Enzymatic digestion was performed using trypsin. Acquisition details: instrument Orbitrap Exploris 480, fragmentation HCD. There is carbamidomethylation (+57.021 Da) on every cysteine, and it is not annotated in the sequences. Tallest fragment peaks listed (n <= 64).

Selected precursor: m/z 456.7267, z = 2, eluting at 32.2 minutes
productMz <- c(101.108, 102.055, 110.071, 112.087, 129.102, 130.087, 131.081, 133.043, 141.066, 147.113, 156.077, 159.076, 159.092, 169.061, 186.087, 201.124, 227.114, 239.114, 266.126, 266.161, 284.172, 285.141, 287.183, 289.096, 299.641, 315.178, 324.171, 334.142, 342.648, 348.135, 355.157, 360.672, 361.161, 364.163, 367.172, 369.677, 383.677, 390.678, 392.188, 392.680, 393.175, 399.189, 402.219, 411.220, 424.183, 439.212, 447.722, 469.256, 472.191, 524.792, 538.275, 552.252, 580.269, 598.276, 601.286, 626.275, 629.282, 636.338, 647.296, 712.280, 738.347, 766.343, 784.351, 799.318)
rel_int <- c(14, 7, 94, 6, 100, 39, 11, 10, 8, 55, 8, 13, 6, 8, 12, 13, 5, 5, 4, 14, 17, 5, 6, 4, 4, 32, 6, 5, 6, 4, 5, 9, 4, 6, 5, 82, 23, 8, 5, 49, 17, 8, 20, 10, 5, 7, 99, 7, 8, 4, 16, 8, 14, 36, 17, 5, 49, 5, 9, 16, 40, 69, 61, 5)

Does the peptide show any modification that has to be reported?
No, none.

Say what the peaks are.
147.113: y(1)
284.172: y(2)
598.276: y(5)
299.641: y(5)^2
159.076: b(2)
315.178: b(3)
469.256: b(5)
629.282: b(6)
766.343: b(7)
383.677: b(7)^2
129.102: y(1)-H2O
130.087: y(1)-NH3
266.161: y(2)-H2O
141.066: b(2)-H2O
131.081: a(2)
287.183: a(3)
601.286: a(6)
738.347: a(7)
447.722: prec-H2O^2
101.108: immonium K
110.071: immonium H
112.087: immonium R-NH3
133.043: immonium C(cam)

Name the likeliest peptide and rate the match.
ASRPGCHK [0.95]

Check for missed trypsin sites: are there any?
Zero.

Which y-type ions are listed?
y1, y2 and y5.